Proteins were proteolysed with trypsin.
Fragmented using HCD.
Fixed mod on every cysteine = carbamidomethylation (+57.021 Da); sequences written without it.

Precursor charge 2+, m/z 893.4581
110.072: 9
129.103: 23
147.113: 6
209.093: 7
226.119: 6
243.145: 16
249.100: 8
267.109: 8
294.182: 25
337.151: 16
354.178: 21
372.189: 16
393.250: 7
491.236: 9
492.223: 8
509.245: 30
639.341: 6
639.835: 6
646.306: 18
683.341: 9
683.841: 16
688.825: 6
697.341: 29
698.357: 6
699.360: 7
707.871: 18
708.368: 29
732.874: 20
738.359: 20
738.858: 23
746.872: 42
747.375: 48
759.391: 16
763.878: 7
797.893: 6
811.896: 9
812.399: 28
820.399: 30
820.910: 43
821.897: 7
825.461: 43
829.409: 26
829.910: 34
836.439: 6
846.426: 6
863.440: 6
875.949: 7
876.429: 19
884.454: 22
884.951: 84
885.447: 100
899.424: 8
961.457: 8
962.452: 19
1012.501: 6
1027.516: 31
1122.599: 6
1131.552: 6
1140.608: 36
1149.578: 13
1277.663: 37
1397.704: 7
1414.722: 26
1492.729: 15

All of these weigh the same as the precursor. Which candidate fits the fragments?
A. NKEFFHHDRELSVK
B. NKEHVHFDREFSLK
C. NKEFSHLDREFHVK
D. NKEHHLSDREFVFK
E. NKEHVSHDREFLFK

D, NKEHHLSDREFVFK. Matched b and y ions stand at 7 for A, 10 for B, 7 for C, 22 for D and 13 for E.

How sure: 0.99
Interpreted peaks:
* 110.072 = imm. H
* 129.103 = y1-H2O
* 147.113 = y1
* 226.119 = b2-NH3
* 243.145 = b2
* 249.100 = int EH-H2O
* 267.109 = int EH
* 294.182 = y2
* 354.178 = b3-H2O
* 372.189 = b3
* 393.250 = y3
* 491.236 = b4-H2O
* 492.223 = b4-NH3
* 509.245 = b4
* 639.341 = y10++
* 646.306 = b5
* 688.825 = b11-NH3++
* 697.341 = b11++
* 699.360 = y11-NH3++
* 707.871 = y11++
* 708.368 = y11++ M+1
* 738.359 = b12-NH3++
* 738.858 = b12-NH3++ M+1
* 746.872 = b12++
* 747.375 = b12++ M+1
* 759.391 = b6
* 763.878 = y12-NH3++
* 811.896 = b13-NH3++
* 820.399 = b13++
* 825.461 = y6
* 829.409 = b7-NH3
* 836.439 = y13++
* 846.426 = b7
* 884.454 = p-H2O++
* 884.951 = p-NH3++
* 885.447 = p-NH3++ M+1
* 961.457 = b8
* 1027.516 = y8
* 1122.599 = y9-H2O
* 1140.608 = y9
* 1277.663 = y10
* 1397.704 = y11-NH3
* 1414.722 = y11
* 1492.729 = b12